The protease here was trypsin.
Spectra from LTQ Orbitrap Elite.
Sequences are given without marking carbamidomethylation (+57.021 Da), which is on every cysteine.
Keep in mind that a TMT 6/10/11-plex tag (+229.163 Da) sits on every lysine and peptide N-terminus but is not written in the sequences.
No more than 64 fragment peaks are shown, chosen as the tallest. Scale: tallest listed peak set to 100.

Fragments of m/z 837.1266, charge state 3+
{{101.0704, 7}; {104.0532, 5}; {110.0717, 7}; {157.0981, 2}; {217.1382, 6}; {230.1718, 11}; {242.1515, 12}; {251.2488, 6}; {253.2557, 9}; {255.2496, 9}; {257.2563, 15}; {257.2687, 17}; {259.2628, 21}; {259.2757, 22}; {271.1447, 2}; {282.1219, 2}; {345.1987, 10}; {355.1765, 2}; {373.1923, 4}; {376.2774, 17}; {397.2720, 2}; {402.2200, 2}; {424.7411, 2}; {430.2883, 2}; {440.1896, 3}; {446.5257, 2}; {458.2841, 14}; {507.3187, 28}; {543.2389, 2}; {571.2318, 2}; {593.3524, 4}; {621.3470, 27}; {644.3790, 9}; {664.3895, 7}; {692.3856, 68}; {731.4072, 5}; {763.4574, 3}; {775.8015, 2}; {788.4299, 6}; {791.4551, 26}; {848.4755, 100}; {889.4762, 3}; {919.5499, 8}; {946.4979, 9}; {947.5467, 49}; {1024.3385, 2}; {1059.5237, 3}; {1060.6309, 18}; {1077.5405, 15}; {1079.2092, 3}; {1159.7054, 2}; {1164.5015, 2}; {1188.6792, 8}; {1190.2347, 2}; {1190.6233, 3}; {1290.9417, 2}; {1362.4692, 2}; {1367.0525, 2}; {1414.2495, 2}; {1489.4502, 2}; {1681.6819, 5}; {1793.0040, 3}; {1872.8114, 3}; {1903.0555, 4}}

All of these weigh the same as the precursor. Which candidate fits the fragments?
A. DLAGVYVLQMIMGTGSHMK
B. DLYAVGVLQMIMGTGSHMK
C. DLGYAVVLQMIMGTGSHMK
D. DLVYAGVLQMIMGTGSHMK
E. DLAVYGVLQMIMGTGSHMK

The answer is B. Matches (b and y ions) = 15 for A, 18 for B, 15 for C, 16 for D and 16 for E.

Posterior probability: 0.99
Marked peaks: Q immonium 101.07, M immonium 104.05, H immonium 110.07, int VG 157.10, tag ion 230.17, int LQ 242.15, int GSH 282.12, b_1 345.20, int LQM 373.19, y_1 376.28, a_2 430.29, b_2 458.28, y_2 507.32, a_3 593.35, b_3 621.35, y_3 644.38, a_4 664.39, b_4 692.39, y_4 731.41, a_5 763.46, y_5 788.43, b_5 791.46, b_6 848.48, y_6 889.48, a_7 919.55, y_7 946.50, b_7 947.55, y_8-H2O 1059.52, b_8 1060.63, y_8 1077.54, b_9 1188.68, y_9 1190.62